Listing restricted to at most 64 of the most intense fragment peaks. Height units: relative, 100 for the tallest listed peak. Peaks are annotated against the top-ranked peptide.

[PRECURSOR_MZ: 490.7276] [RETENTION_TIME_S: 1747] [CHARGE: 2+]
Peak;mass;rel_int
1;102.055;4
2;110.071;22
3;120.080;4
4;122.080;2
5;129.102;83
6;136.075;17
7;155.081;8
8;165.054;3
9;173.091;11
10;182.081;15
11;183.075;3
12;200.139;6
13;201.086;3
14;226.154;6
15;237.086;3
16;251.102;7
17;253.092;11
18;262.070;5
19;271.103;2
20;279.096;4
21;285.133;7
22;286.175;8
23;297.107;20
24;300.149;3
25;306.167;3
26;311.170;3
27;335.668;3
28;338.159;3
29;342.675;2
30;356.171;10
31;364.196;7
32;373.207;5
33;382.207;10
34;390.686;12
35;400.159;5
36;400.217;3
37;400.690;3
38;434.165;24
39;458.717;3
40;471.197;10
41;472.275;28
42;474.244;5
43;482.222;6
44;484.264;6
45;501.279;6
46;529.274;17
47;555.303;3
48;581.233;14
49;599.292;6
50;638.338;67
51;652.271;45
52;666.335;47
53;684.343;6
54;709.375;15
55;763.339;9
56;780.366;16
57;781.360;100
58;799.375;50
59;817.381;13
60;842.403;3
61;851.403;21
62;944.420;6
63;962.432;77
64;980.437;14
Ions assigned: y1 at 182.081, y2 at 297.107, y3 at 434.165, y4 at 581.233, y5 at 652.271, y6 at 780.366, y6²⁺ at 390.686, y7 at 851.403, b2 at 201.086, b4 at 400.217, b6 at 684.343, b6²⁺ at 342.675, b7 at 799.375, y2-H2O at 279.096, y6-NH3 at 763.339, b2-H2O at 183.075, b3-H2O at 311.170, b4-H2O at 382.207, b5-H2O at 529.274, b6-H2O at 666.335, b7-H2O at 781.360, a1 at 102.055, a2 at 173.091, p at 980.437, AK internal at 200.139, HD internal at 253.092, FH internal at 285.133, AFH internal at 356.171, FHD internal at 400.159, AFHD internal at 471.197, KAFH internal at 484.264, immonium H at 110.071, immonium F at 120.080, immonium Y at 136.075
Sequence: EAKAFHDY
Posterior probability: 99%
Calculated monoisotopic mass: 979.4399 Da; Mass error: +0.7 ppm; Measured neutral mass: 979.441 Da

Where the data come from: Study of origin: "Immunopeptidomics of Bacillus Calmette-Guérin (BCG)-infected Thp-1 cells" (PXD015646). Conditions of this sample: organism: Homo sapiens infected with Mycobacterium bovis BCG; strain: THP-1; material: macrophage-like cells (PMA-differentiated); treatment: infection with BCG-GFP; extract: HLA class I-bound peptides (W6/32 immunoprecipitation); fraction: pooled odd HPLC fractions. The experiment did not involve protease digestion of the sample. The measurements were made on Orbitrap Fusion Lumos.